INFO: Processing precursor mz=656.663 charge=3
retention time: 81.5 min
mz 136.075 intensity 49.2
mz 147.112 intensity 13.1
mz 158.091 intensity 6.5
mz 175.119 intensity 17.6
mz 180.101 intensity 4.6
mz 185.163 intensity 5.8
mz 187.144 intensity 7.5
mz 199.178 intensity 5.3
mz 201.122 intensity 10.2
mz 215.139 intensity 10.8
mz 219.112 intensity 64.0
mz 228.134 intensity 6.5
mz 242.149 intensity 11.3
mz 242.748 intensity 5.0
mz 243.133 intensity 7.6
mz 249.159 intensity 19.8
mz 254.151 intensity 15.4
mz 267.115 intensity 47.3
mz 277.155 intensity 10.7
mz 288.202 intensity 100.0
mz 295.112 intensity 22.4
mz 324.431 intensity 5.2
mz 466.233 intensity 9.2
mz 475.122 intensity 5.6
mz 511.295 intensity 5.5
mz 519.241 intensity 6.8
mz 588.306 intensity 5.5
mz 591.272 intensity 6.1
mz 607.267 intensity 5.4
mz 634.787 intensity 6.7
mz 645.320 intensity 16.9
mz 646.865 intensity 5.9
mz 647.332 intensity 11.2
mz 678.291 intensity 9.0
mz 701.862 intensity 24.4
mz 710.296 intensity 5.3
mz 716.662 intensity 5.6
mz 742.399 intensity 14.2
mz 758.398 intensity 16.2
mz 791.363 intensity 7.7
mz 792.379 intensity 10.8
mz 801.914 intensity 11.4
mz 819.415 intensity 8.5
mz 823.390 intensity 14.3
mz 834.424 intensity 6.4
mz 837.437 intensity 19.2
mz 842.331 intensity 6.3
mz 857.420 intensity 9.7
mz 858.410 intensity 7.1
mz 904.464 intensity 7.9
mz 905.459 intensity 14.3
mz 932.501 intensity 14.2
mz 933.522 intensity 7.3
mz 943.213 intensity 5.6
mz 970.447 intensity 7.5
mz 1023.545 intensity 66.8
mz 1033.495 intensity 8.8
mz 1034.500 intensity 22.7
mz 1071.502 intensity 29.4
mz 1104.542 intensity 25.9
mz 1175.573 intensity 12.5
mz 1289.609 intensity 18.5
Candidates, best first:
  YMASLLNAGDLTAKENEK	confident
Mods: none
Molecular formula: C84H138N22O30S
Calculated monoisotopic mass: 1966.9670 Da
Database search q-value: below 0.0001
Source protein: histidine kinase (BATR1942_12335, A0ABM5LZR2)
Taxon: Bacillus atrophaeus
Residues whose order the peaks leave open: Y1-M2, G9-D10, T12-A13, E15-E17
Peak labels: Y immonium 136.075 | a2 267.115 | y10 1104.542 | y13^2 701.862 | b2 295.112 | y16^2 837.437 | y12 1289.609 | y12^2 645.320 | y14^2 758.398 | y8 932.501 | y1 147.112 | y11 1175.573 | y15^2 801.914 | y5 647.332 | y7 819.415 | y4 519.241 | y11^2 588.306

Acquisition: Sample source (organism): Bacillus atrophaeus ATCC 9372. Recorded for this sample: strain: ATCC 9372; material: spores; extract: SDS-PAGE single band, trypsin digest. Protease for the digest: trypsin. Instrument | Q Exactive HF.